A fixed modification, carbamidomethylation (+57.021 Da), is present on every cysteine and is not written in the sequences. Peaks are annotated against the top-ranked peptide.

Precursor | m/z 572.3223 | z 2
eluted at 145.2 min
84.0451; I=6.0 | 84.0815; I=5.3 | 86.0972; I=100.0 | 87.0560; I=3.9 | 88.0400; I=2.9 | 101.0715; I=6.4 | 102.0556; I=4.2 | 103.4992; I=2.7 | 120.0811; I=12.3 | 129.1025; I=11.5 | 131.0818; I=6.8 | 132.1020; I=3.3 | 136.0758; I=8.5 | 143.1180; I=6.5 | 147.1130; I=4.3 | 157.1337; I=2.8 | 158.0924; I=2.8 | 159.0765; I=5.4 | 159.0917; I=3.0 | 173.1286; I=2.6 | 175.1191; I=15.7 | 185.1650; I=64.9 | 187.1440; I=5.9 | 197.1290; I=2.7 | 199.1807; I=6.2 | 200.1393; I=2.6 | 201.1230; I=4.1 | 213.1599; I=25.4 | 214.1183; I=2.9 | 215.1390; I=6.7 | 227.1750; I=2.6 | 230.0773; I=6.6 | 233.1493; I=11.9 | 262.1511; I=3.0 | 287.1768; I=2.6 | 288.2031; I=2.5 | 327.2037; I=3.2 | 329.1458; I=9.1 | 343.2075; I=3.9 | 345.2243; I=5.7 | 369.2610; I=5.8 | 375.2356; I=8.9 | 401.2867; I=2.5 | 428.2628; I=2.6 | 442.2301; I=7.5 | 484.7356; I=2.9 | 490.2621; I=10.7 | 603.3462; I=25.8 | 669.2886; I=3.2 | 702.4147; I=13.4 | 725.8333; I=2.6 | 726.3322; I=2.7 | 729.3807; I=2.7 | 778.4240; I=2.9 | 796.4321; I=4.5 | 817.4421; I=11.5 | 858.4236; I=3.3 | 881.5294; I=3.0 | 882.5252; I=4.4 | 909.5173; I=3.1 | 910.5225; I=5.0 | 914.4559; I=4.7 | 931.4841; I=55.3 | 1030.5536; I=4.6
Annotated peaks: 86.0972 imm(L/I) | 87.0560 imm(N) | 88.0400 imm(D) | 158.0924 y1-NH3 | 173.1286 int LS-CO | 175.1191 y1 | 185.1650 a2 | 201.1230 int LS | 213.1599 b2 | 214.1183 int VN | 230.0773 int ND | 262.1511 y2 | 327.2037 b3 | 329.1458 int VND | 375.2356 y3 | 442.2301 b4 | 490.2621 y4 | 603.3462 y5 | 702.4147 y6 | 817.4421 y7 | 914.4559 y8-NH3 | 931.4841 y8 | 1030.5536 y9
ID: LVNDVLDLSR
Confidence: firm
Modifications: none | Molecular formula: C49H86N14O17 | Mass error: +0.4 ppm | Matched intensity: 67% | Backbone bonds with an ion: 9 of 9 | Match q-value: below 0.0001

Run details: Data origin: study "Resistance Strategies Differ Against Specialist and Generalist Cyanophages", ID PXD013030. The digest was prepared with trypsin. Instrument: Q Exactive; fragmentation: HCD.